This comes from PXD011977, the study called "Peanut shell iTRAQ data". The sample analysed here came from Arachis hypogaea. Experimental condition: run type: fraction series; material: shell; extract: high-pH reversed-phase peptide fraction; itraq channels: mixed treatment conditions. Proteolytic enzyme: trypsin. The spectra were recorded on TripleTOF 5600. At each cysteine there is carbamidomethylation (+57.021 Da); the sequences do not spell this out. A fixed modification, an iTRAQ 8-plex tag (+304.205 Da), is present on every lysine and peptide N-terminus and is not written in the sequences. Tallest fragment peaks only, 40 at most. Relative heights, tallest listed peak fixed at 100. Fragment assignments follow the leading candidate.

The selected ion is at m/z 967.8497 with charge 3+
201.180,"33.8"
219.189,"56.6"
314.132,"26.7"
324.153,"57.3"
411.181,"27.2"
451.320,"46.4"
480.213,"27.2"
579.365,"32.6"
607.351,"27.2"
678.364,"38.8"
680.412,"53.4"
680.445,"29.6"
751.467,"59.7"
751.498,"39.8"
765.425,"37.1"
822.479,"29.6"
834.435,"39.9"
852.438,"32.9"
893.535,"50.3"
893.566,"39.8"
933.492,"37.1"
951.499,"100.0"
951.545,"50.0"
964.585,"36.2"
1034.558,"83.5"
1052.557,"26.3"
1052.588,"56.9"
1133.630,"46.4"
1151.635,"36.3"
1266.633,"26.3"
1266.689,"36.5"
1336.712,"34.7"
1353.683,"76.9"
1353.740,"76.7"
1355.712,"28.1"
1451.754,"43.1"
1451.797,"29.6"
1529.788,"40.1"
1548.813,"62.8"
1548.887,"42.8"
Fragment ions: 451.32 y1 +K, 579.37 y2 +Q, 680.41 y3 +T, 751.47 y4 +A, 893.54 y6 +AA, 964.59 y7 +A, 1451.75 y12, 1548.81 y13 +P, 678.36 b4, 852.44 b6 +SS, 951.50 b7 +V, 1052.56 b8 +T, 1151.64 b9 +V, 1266.63 b10 +D, 1353.68 b11 +S, 1336.71 y11-H2O, 834.44 b6-H2O, 933.49 b7-H2O, 1034.56 b8-H2O, 1133.63 b9-H2O, 1529.79 b13-H2O, 314.13 internal PES, 324.15 internal PPE
Rank 1: SQSASSVTVDSPPESSSAAAATQK
Confidence: 99%
Modifications: only the fixed ones | Precursor error: +15.4 ppm | Intensity explained: 62% | Bond coverage: 14 of 23 | Protein's organism: Arachis hypogaea | Peptide ends: one end was not made by the enzyme